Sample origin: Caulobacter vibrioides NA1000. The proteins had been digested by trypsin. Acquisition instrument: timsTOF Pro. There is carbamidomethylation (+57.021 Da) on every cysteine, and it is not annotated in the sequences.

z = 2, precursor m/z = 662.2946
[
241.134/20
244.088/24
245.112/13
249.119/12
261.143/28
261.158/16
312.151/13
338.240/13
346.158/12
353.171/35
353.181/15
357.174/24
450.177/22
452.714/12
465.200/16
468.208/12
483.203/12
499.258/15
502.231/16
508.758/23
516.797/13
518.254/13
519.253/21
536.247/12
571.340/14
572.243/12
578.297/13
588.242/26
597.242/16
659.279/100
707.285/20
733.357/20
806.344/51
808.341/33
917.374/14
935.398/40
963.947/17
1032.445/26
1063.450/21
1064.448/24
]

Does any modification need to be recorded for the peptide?
Modifications to report: none.

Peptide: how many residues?
Residue count: 11.

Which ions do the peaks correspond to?
mz,ion
261.14,y2
518.25,y4
357.17,b3
588.24,b5
659.28,b6
806.34,b7
935.40,b8
1063.45,b9
917.37,b8-H2O
450.18,internal CAAF
1064.45,b9 13C

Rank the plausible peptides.
DQICAAFEQLE (99%)

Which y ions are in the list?
y2 and y4.

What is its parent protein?
Oxygen-dependent coproporphyrinogen-III oxidase (hemF, B8GZX1), residues 23 to 33.